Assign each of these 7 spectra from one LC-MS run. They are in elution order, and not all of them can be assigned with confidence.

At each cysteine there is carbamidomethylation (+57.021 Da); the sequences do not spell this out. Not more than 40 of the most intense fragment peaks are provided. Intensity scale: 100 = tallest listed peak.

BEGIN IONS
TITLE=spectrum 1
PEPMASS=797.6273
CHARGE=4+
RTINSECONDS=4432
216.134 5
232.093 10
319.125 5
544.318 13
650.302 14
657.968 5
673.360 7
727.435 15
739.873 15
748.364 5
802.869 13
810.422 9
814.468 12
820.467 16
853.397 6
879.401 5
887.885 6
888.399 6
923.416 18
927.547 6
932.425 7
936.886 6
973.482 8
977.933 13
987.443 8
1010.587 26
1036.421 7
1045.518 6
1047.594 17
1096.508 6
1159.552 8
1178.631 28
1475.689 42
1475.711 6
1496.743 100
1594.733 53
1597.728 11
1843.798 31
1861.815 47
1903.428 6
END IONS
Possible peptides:
* STSKPLISITAQSS(+79.97)TESTQDAYHEGQLAR isolated at M+1	0.50
* STSKPLISITAQS(+79.97)STESTQDAYHEGQLAR isolated at M+1	0.30
* STSKPLISIT(+79.97)AQSSTESTQDAYHEGQLAR isolated at M+1	0.05
Precursor neutral mass: 3186.480 Da (M+1 peak)
Explained peaks (best match): 544.318 (y5), 673.360 (y6), 727.435 (b7), 802.869 (y14²⁺), 810.422 (y7), 814.468 (b8), 853.397 (y15²⁺), 927.547 (b9), 936.886 (y16²⁺), 973.482 (y8), 1010.587 (b10-H2O), 1159.552 (y10), 1475.689 (y13), 1861.815 (y17-H3PO4)

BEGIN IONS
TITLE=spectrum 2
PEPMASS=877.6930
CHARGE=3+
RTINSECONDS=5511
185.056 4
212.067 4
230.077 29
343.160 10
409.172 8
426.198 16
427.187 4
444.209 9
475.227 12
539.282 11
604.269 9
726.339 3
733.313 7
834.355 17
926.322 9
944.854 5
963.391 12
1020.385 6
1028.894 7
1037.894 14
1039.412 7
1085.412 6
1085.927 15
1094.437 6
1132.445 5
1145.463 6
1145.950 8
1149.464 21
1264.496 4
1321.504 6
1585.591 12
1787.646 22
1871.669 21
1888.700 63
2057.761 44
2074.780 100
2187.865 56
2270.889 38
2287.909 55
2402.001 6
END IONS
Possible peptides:
* DNLTLWTSDNQGDGEETEEGREN + a sodium ion in place of a proton (+21.982 Da) (site open)	0.90
Precursor neutral mass: 2630.057 Da
Explained peaks: 212.067 (b2-H2O), 230.077 (b2), 343.160 (b3), 409.172 (y7-NH3²⁺), 426.198 (b4-H2O), 427.187 (b4-NH3), 444.209 (b4), 475.227 (y4), 539.282 (b5-H2O), 604.269 (y5), 726.339 (b6-NH3), 733.313 (y6), 834.355 (y7), 944.854 (y17²⁺), 963.391 (y8), 1028.894 (y18-H2O²⁺), 1037.894 (y18²⁺), 1085.927 (y19-NH3²⁺), 1094.437 (y19²⁺), 1132.445 (y10-NH3), 1149.464 (y10), 1264.496 (y11), 1321.504 (y12), 1787.646 (y16), 1871.669 (y17-NH3), 1888.700 (y17), 2057.761 (y18-NH3), 2074.780 (y18), 2187.865 (y19), 2270.889 (y20-H2O), 2402.001 (y21)

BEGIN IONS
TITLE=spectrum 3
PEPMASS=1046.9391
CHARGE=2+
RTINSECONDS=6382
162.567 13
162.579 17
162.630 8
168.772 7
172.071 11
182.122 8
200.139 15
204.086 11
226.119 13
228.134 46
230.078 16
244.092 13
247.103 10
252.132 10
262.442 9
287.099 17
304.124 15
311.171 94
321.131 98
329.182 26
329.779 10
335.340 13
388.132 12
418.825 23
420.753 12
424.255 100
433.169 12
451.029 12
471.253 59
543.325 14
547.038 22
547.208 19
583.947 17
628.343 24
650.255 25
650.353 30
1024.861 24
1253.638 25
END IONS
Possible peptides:
* NLTLWTSDQQDDEGGEGNN	0.90
Mass error: +0.9 ppm; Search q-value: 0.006; Precursor neutral mass: 2091.864 Da; Specificity: one end was not made by the enzyme
Explained peaks: 172.071 (int GN), 200.139 (a2), 228.134 (b2), 230.078 (y2-NH3), 244.092 (int DQ), 247.103 (y2), 287.099 (y3-NH3), 304.124 (y3), 311.171 (b3-H2O), 329.182 (b3), 424.255 (b4-H2O), 433.169 (y4), 547.208 (y6), 628.343 (b5)

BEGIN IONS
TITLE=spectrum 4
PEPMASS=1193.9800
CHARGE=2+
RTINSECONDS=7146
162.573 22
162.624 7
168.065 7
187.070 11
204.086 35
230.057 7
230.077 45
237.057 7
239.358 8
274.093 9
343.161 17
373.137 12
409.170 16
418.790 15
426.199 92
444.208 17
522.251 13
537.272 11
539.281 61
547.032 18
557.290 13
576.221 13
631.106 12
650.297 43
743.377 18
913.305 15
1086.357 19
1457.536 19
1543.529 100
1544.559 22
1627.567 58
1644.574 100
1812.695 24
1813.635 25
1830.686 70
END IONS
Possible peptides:
* DNLTLWTSENQGDEADAGEGEN + a sodium ion in place of a proton (+21.982 Da) (site open)	0.40
Precursor neutral mass: 2385.945 Da
Explained peaks: 187.070 (int AD), 230.077 (b2), 343.161 (b3), 373.137 (int DAGE), 426.199 (b4-H2O), 444.208 (b4), 539.281 (b5-H2O), 557.290 (b5), 576.221 (y6), 743.377 (b6), 913.305 (y9), 1543.529 (y15), 1627.567 (y16-NH3), 1644.574 (y16), 1813.635 (y17-NH3), 1830.686 (y17)

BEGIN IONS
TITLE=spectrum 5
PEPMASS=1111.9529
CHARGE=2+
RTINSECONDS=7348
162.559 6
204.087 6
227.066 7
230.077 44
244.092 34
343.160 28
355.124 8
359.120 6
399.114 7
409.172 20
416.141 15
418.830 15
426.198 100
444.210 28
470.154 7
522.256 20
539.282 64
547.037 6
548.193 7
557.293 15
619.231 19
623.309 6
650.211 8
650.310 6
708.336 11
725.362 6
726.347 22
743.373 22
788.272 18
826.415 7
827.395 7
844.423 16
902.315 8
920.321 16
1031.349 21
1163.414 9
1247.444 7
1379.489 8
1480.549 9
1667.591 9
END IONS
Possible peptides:
* DNLTLWTSEN(+0.98)QGDEAGDNEN	0.95
Mass error: +1.3 ppm; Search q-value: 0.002; Precursor neutral mass: 2221.891 Da
Explained peaks: 230.077 (b2), 244.092 (y2-H2O), 343.160 (b3), 359.120 (y3-NH3), 416.141 (int N(+0.98)QGD), 426.198 (b4-H2O), 444.210 (b4), 539.282 (b5-H2O), 548.193 (y5), 557.293 (b5), 619.231 (y6), 725.362 (b6-H2O), 726.347 (b6-NH3), 743.373 (b6), 826.415 (b7-H2O), 827.395 (b7-NH3), 844.423 (b7), 902.315 (y9-H2O), 920.321 (y9), 1031.349 (y10-NH3), 1163.414 (y11), 1379.489 (y13), 1480.549 (y14)

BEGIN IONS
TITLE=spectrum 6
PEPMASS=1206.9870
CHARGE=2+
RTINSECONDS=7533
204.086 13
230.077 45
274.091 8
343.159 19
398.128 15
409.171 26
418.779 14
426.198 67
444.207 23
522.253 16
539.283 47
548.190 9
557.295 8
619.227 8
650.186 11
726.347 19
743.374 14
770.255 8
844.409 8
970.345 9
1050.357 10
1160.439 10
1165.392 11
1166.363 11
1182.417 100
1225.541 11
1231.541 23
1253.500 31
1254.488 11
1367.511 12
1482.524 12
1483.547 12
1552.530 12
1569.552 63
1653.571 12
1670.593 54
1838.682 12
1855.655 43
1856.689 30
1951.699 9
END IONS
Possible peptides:
* DNLTLWTSDNAPDEAEAGDGGEN + a sodium ion in place of a proton (+21.982 Da) (site open)	0.90
Precursor neutral mass: 2411.959 Da
Explained peaks: 230.077 (b2), 343.159 (b3), 398.128 (y4), 426.198 (b4-H2O), 444.207 (b4), 539.283 (b5-H2O), 557.295 (b5), 726.347 (b6-NH3), 743.374 (b6), 770.255 (y8), 844.409 (b7), 970.345 (y10), 1165.392 (y12-NH3), 1182.417 (y12), 1231.541 (b11), 1367.511 (y14), 1482.524 (y15), 1552.530 (y16-NH3), 1569.552 (y16), 1653.571 (y17-NH3), 1670.593 (y17), 1838.682 (y18-H2O), 1856.689 (y18)

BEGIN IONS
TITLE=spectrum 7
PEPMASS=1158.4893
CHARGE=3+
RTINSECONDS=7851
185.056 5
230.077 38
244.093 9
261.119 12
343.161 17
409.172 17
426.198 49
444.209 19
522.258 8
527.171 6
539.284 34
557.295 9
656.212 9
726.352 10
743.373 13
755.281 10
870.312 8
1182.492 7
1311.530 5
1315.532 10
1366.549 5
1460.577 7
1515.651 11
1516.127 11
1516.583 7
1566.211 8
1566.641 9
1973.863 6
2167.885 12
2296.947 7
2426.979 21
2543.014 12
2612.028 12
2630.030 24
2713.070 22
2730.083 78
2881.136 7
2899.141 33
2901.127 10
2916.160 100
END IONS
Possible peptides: not identified
Precursor neutral mass: 3472.446 Da

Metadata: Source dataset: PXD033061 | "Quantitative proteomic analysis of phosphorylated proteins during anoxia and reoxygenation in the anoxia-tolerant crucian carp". Taxon: Carassius carassius. Experimental condition: material: brain; extract: phosphopeptides (TiO2 enrichment). Cleaved with trypsin. The mass spectrometer was Q Exactive.